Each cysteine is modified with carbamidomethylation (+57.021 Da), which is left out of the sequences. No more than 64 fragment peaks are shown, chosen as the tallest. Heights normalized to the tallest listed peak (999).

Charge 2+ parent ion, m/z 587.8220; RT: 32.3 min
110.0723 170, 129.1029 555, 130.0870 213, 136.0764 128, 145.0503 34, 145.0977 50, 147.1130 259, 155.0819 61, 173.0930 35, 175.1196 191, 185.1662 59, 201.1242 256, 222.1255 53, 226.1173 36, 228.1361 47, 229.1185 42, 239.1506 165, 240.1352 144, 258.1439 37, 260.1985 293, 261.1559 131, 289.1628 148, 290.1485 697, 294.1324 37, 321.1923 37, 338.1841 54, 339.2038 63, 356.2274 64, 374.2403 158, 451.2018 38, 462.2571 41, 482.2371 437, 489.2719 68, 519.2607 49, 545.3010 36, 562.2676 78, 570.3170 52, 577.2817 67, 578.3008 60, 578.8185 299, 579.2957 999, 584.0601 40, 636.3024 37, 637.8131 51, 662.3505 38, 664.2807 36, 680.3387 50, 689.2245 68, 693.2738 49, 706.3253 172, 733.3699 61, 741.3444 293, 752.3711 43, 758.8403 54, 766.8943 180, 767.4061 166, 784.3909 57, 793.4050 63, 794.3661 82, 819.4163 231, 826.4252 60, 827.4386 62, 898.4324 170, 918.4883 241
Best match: QKVLEDSDLK
Estimated confidence: 99%
PTMs: none
Calculated monoisotopic mass: 1173.6241 Da
Matched intensity: 45%
Bond coverage: 7 of 9
Neutral mass: 1173.629 Da
Residues the ladder does not order: Q1-K2, S7-D8
Fragment matches:
129.10	y1-H2O+
130.09	y1-NH3+
147.11	y1+
239.15	b2-H2O+
240.14	b2-NH3+
260.20	y2+
339.20	b3-NH3+
356.23	b3+
462.26	y4+
577.28	y5+
578.82	p-H2O++
579.30	p-NH3++
706.33	y6+
819.42	y7+
898.43	b8-NH3+
918.49	y8+

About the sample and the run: The sample comes from Homo sapiens. Fragmentation used: HCD.